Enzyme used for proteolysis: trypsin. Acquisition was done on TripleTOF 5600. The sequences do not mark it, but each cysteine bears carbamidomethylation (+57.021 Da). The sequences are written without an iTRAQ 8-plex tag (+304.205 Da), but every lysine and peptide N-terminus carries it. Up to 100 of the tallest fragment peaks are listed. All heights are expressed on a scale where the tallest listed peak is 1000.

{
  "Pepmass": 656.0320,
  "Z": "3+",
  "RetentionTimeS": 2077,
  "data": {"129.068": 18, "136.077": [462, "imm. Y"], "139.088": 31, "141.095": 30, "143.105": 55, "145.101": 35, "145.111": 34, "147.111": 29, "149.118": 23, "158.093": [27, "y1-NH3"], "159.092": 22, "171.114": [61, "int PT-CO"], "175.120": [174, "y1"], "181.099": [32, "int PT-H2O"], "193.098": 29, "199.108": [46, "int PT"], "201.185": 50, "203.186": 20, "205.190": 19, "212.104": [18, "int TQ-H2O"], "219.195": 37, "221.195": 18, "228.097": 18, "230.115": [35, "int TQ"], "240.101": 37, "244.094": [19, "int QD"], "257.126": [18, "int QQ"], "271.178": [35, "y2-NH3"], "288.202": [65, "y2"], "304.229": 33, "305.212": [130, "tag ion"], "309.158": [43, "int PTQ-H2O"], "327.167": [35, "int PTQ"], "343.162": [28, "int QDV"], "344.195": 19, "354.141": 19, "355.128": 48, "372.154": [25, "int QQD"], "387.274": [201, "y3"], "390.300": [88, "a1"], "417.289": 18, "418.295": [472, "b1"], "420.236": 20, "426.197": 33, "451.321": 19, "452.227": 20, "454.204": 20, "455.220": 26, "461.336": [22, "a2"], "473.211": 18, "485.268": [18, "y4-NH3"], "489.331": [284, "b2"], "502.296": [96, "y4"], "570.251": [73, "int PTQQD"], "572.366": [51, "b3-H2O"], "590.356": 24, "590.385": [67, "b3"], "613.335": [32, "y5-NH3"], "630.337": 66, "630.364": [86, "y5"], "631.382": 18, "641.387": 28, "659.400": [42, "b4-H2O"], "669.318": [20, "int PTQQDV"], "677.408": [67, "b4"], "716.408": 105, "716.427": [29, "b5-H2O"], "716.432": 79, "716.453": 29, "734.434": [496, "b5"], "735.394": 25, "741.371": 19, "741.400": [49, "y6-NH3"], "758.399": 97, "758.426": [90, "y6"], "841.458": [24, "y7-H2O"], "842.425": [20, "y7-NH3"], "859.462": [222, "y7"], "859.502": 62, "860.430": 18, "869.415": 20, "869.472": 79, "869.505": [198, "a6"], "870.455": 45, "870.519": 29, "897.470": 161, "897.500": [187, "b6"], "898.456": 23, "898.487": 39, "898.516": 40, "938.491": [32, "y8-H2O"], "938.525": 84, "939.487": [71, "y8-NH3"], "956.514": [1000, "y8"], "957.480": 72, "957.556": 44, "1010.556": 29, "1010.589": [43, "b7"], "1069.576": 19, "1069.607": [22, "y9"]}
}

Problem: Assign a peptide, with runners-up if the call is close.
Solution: IATSGYLPTQQDVLR [99%]

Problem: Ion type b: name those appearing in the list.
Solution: b1, b2, b3, b4, b5, b6 and b7.